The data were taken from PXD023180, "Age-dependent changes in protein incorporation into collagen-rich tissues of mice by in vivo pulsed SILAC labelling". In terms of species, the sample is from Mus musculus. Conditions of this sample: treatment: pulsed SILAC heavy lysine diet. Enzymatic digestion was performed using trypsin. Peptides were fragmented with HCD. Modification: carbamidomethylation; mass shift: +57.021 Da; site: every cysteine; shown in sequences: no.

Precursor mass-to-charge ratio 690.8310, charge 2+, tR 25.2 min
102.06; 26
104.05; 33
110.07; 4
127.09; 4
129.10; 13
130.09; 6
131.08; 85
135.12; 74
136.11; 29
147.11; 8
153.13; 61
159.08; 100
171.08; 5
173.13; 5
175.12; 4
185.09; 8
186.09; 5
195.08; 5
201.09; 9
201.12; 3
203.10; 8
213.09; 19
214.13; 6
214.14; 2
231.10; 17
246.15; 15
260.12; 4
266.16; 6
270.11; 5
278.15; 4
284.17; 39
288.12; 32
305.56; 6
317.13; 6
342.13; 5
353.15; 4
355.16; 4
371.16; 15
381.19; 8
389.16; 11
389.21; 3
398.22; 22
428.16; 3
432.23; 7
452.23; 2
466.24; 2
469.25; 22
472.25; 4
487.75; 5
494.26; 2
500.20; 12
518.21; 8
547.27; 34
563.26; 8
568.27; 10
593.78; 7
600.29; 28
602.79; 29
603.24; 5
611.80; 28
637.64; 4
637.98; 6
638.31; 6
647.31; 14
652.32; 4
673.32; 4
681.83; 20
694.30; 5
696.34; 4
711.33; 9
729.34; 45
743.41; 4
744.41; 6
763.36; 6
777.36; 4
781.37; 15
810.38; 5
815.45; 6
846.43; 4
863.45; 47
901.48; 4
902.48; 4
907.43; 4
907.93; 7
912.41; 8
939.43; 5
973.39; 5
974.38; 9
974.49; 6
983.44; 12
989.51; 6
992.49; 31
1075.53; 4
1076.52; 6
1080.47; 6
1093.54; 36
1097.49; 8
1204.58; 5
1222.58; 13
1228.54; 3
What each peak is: 153.13 y1+ | 284.17 y2+ | 398.22 y3+ | 469.25 y4+ | 600.29 y5+ | 729.34 y6+ | 863.45 y7+ | 432.23 y7++ | 992.49 y8+ | 1093.54 y9+ | 547.27 y9++ | 1222.58 y10+ | 611.80 y10++ | 647.31 y11++ | 159.08 b2+ | 288.12 b3+ | 389.16 b4+ | 518.21 b5+ | 652.32 b6+ | 781.37 b7+ | 912.41 b8+ | 983.44 b9+ | 1097.49 b10+ | 1228.54 b11+ | 135.12 y1-H2O+ | 136.11 y1-NH3+ | 266.16 y2-H2O+ | 381.19 y3-NH3+ | 452.23 y4-NH3+ | 711.33 y6-H2O+ | 846.43 y7-NH3+ | 974.49 y8-H2O+ | 487.75 y8-H2O++ | 1075.53 y9-H2O+ | 1076.52 y9-NH3+ | 1204.58 y10-H2O+ | 602.79 y10-H2O++ | 638.31 y11-H2O++ | 270.11 b3-H2O+ | 371.16 b4-H2O+ | 500.20 b5-H2O+ | 763.36 b7-H2O+ | 1080.47 b10-NH3+ | 131.08 a2+ | 260.12 a3+ | 681.83 precursor-H2O++ | 186.09 internal AN | 201.09 internal AE | 203.10 internal ET-CO | 213.09 internal ET-H2O | 231.10 internal ET | 317.13 internal MAN | 466.24 internal K[Label:13C(6)]EMA | 494.26 internal ETEK[Label:13C(6)] | 102.06 imm E | 104.05 imm M
First choice: SAETEK[Label:13C(6)]EMANMK[Label:13C(6)], probability 99%
Chemical formula: C42[13C]12H93N15O22S2 | Calculated monoisotopic mass: 1379.6464 Da | Matched intensity: 82% | Observed mass: 1379.647 Da | Order not fixed by the main ion series: none